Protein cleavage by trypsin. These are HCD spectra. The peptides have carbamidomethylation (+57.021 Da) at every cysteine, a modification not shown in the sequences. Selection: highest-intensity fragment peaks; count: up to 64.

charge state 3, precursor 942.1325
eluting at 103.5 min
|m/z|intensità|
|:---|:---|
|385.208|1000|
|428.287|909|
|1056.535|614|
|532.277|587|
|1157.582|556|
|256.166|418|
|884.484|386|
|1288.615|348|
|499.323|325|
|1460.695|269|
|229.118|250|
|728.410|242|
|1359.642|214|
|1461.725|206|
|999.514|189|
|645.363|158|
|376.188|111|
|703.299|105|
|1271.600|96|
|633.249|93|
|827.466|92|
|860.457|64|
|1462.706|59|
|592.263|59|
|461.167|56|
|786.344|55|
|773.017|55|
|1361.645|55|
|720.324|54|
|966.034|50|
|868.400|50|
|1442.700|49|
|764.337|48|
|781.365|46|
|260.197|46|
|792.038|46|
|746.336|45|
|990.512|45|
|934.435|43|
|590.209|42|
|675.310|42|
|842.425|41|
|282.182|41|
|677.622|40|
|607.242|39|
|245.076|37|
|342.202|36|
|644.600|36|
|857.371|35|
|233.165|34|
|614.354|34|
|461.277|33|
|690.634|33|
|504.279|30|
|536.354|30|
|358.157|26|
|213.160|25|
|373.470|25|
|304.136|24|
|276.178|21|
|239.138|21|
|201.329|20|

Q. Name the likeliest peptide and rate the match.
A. [Carbamyl]-IVEFLQSFDEITAMTGDGVNDAPALK
Certainty: very high, 99%

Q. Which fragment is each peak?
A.
* 229.118 = internal VE
* 245.076 = internal DE
* 256.166 = b2
* 260.197 = y2
* 282.182 = internal PAL
* 376.188 = internal VEF
* 385.208 = b3
* 428.287 = y4
* 499.323 = y5
* 504.279 = a4
* 532.277 = b4
* 614.354 = y6
* 645.363 = b5
* 827.466 = y8
* 860.457 = b7
* 884.484 = y9
* 999.514 = y10
* 1056.535 = y11
* 1157.582 = y12
* 1271.600 = y13-NH3
* 1288.615 = y13
* 1359.642 = y14
* 1442.700 = y15-H2O
* 1460.695 = y15